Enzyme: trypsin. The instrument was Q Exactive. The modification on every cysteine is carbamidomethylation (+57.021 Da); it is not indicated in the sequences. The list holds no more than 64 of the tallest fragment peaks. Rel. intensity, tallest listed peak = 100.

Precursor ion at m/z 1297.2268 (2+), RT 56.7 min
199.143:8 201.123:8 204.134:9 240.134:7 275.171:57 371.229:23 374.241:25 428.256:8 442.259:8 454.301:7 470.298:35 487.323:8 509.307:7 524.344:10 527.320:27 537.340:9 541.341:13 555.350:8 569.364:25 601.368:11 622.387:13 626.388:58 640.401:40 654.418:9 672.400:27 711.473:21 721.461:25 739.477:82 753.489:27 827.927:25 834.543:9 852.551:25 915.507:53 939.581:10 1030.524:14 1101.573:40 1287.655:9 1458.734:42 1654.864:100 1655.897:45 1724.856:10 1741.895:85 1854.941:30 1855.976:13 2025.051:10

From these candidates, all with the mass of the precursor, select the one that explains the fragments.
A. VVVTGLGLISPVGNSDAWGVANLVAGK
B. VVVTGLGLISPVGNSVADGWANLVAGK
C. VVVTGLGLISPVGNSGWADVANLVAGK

VVVTGLGLISPVGNSVADGWANLVAGK, labeled B.

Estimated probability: 99%
What each peak is: b2 = 199.143 | int. VT = 201.123 | y2 = 204.134 | y3 = 275.171 | int. VTGL = 371.229 | y4 = 374.241 | y5-NH3 = 470.298 | y5 = 487.323 | b6 = 569.364 | y6 = 601.368 | b7 = 626.388 | y7 = 672.400 | a8 = 711.473 | b8-H2O = 721.461 | b8 = 739.477 | y17 2+ = 827.927 | b9-H2O = 834.543 | b9 = 852.551 | y9 = 915.507 | b10 = 939.581 | y10 = 1030.524 | y11 = 1101.573 | y13 = 1287.655 | y15 = 1458.734 | y17 = 1654.864 | y18-NH3 = 1724.856 | y18 = 1741.895 | y19 = 1854.941 | y21 = 2025.051